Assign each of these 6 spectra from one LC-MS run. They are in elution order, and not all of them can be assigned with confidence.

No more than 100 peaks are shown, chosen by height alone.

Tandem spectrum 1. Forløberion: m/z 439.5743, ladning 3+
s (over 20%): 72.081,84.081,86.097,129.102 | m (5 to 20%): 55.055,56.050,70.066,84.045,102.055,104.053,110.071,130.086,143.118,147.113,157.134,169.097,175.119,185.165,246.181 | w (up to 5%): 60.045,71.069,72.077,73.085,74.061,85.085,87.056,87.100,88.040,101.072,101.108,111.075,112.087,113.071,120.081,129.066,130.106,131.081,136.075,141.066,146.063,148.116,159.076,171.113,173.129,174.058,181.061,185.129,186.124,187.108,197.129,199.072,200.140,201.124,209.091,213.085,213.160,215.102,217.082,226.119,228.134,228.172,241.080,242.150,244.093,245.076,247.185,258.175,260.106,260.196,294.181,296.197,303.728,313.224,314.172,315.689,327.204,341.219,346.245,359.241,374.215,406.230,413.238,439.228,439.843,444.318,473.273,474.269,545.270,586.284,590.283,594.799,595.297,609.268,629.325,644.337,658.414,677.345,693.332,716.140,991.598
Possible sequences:
#1 VDEEGKVDVVVK at M+1	60%
#2 none of these	40%
Measured neutral mass: 1315.701 Da (M+1 peak)
Ion assignments:
* 72.081 = immonium V
* 73.085 = immonium V isotope
* 74.061 = y1++
* 84.045 = immonium E-H2O
* 84.081 = immonium K-NH3
* 85.085 = immonium K-NH3 isotope
* 88.040 = immonium D
* 101.108 = immonium K
* 102.055 = immonium E
* 129.102 = y1-H2O
* 130.086 = y1-NH3
* 130.106 = y1-H2O isotope
* 147.113 = y1
* 148.116 = y1 isotope
* 173.129 = y3++
* 187.108 = a2
* 215.102 = b2
* 228.172 = y2-H2O
* 246.181 = y2
* 247.185 = y2 isotope
* 314.172 = internal VDV
* 413.238 = internal VDVV
* 444.318 = y4
* 658.414 = y6

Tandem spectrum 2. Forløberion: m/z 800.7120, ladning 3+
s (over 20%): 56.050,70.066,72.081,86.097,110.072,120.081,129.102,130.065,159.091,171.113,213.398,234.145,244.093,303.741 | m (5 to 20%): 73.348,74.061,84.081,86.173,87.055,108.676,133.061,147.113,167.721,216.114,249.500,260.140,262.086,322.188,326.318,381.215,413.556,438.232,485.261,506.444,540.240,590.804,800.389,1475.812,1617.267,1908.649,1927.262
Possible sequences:
#1 ALHGTTTANFSNM[+15.9949]VEGVTN[+0.9840]GFSK	35%
#2 ALHGTTTANFSN[+0.9840]M[+15.9949]VEGVTNGFSK	10%
#3 ALHGTTTAN[+0.9840]FSNM[+15.9949]VEGVTNGFSK	5%
#4 none of these	50%
Measured neutral mass: 2399.114 Da
Ion assignments (first sequence):
* 72.081 = immonium V
* 74.061 = y1++
* 84.081 = immonium K-NH3
* 86.097 = immonium L/I
* 87.055 = immonium N
* 110.072 = immonium H
* 120.081 = immonium F
* 129.102 = y1-H2O
* 147.113 = y1
* 234.145 = y2
* 322.188 = b3
* 381.215 = y3
* 438.232 = y4

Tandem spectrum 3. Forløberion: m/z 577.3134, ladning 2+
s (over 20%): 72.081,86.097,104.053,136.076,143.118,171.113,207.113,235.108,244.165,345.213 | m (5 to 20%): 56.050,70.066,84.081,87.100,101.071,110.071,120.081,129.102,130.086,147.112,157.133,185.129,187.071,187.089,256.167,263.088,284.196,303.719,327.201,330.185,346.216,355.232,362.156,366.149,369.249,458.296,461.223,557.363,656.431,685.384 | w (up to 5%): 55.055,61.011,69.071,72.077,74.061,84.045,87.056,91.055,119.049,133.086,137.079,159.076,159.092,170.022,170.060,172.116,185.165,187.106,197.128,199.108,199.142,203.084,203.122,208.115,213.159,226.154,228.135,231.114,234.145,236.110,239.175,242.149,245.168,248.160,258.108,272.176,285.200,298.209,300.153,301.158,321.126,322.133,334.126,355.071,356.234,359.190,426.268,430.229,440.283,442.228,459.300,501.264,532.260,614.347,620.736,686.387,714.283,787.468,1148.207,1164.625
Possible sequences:
#1 YAMMVVIPTK at M+1	99%
Protein match: MMPL family protein (FTRO_0061000, A0A3F3HG23)
Protein positions: 517-526
Taxon: Fructobacillus tropaeoli
Measured neutral mass: 1152.612 Da (M+1 peak)
Residues the ladder does not order: Y1-A2
Ion assignments:
* 70.066 = immonium P
* 72.081 = immonium V
* 74.061 = immonium T
* 84.081 = immonium K-NH3
* 86.097 = immonium L/I
* 87.100 = immonium L/I isotope
* 104.053 = immonium M
* 129.102 = y1-H2O
* 130.086 = y1-NH3
* 136.076 = immonium Y
* 137.079 = immonium Y isotope
* 147.112 = y1
* 171.113 = internal PT-CO
* 172.116 = internal PT-CO isotope
* 185.165 = internal VI-CO
* 199.108 = internal PT
* 199.142 = internal VV
* 203.084 = internal AM
* 203.122 = internal MV-CO
* 207.113 = a2
* 208.115 = a2 isotope
* 213.159 = internal VI
* 231.114 = internal MV
* 235.108 = b2
* 236.110 = b2 isotope
* 248.160 = y2
* 263.088 = internal MM
* 327.201 = y3-H2O
* 330.185 = internal MVV
* 334.126 = internal AMM
* 345.213 = y3
* 346.216 = y3 isotope
* 362.156 = internal MMV
* 366.149 = b3
* 440.283 = y4-H2O
* 458.296 = y4
* 459.300 = y4 isotope
* 461.223 = internal MMVV
* 557.363 = y5
* 656.431 = y6
* 787.468 = y7

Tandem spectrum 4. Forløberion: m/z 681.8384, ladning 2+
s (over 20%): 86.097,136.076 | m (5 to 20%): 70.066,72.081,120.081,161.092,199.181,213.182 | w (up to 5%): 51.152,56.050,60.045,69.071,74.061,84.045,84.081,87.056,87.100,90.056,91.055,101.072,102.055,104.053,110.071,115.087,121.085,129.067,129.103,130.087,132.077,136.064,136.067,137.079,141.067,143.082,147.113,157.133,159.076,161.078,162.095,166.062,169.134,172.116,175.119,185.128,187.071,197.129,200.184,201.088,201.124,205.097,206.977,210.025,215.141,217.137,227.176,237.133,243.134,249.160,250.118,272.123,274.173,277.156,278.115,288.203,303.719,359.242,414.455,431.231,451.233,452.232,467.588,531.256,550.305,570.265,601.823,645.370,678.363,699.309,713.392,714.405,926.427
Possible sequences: unidentified
Measured neutral mass: 1361.662 Da

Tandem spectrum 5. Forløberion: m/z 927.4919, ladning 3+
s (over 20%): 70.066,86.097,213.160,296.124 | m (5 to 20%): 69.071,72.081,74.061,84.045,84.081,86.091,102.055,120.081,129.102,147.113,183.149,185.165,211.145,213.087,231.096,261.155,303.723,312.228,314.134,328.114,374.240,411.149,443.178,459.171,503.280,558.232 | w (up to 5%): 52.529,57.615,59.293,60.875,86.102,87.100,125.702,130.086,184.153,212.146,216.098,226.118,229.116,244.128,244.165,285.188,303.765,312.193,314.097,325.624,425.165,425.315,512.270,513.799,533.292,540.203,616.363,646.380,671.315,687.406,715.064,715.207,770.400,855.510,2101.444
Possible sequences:
#1 LVVLDDDLVDPDTEIPLTEALEINK at M+1	90%
Protein match: Transcription termination/antitermination protein NusA (nusA, A0ABM9MMN9)
Protein positions: 63-87
Taxon: Fructobacillus tropaeoli
Measured neutral mass: 2779.454 Da (M+1 peak)
Residues the ladder does not order: L1-V2, L8-E19
Ion assignments:
* 70.066 = immonium P
* 72.081 = immonium V
* 74.061 = y1++
* 84.045 = immonium E-H2O
* 84.081 = immonium K-NH3
* 86.097 = immonium L/I
* 87.100 = immonium L/I isotope
* 102.055 = immonium E
* 129.102 = y1-H2O
* 130.086 = y1-NH3
* 147.113 = y1
* 183.149 = internal IP-CO
* 184.153 = internal IP-CO isotope
* 185.165 = a2
* 211.145 = internal IP
* 212.146 = internal IP isotope
* 213.087 = internal DP
* 213.160 = b2
* 231.096 = internal TE
* 244.128 = y2-NH3
* 261.155 = y2
* 296.124 = internal PDT-H2O
* 312.193 = internal PLT
* 312.228 = b3
* 314.134 = internal PDT
* 328.114 = internal DPD
* 374.240 = y3
* 425.315 = b4
* 443.178 = internal PDTE
* 459.171 = internal LDDD
* 503.280 = y4
* 512.270 = internal PLTEA
* 616.363 = y5
* 687.406 = y6
* 770.400 = b7

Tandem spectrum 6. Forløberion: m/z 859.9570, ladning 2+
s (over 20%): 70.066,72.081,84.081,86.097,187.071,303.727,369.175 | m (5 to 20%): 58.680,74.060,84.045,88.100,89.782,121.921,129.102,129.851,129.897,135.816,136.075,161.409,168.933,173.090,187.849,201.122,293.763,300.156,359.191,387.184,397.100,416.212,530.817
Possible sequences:
#1 DALSILDQVIAYGPDK at M+1	80%
#2 none of these	20%
Measured neutral mass: 1717.899 Da (M+1 peak)
Ion assignments:
* 70.066 = immonium P
* 72.081 = immonium V
* 84.045 = immonium Q-NH3
* 84.081 = immonium K-NH3
* 86.097 = immonium L/I
* 129.102 = y1-H2O
* 136.075 = immonium Y
* 187.071 = b2
* 201.122 = internal LS
* 300.156 = b3
* 359.191 = y3
* 369.175 = b4-H2O
* 387.184 = b4
* 416.212 = y4

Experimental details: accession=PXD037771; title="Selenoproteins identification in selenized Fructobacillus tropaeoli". Source organism: Fructobacillus tropaeoli. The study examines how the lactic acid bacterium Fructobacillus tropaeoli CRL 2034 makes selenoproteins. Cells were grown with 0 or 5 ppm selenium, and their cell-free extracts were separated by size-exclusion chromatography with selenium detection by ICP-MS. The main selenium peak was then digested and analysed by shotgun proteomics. Enzymatic digestion was performed using trypsin. Recorded with HCD fragmentation (instrument: Q Exactive HF).